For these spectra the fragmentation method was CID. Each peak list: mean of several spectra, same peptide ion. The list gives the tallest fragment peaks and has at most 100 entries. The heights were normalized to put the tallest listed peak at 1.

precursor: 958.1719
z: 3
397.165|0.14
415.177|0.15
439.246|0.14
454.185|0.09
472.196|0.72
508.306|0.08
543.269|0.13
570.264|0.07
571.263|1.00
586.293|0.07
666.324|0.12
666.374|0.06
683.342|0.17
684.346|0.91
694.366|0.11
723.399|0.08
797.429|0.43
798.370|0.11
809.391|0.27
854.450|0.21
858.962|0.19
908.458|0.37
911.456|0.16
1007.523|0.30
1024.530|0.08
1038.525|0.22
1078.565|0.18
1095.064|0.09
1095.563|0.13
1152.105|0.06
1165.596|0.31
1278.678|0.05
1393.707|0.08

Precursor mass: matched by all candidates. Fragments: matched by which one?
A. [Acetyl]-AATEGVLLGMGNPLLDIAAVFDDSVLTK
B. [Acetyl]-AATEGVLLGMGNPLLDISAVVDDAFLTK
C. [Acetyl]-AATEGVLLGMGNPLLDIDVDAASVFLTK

Best fit: B
Matching the b and y ions to the spectrum gives 12 for A, 18 for B and 13 for C.

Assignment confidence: 99%
Ion assignments:
b6 571.263
b7 684.346
b5 472.196
b8 797.429
y8 908.458
y11 1165.596
y9 1007.523
y7 809.391
y20++ 1038.525
b9 854.450
y16++ 858.962
y10 1078.565
b4 415.177
b4-H2O 397.165
PLLD internal 439.246
a6 543.269
y21++ iso1 1095.563
y6 694.366
y21++ 1095.064
b5-H2O 454.185
y13 1393.707
y4 508.306
y12 1278.678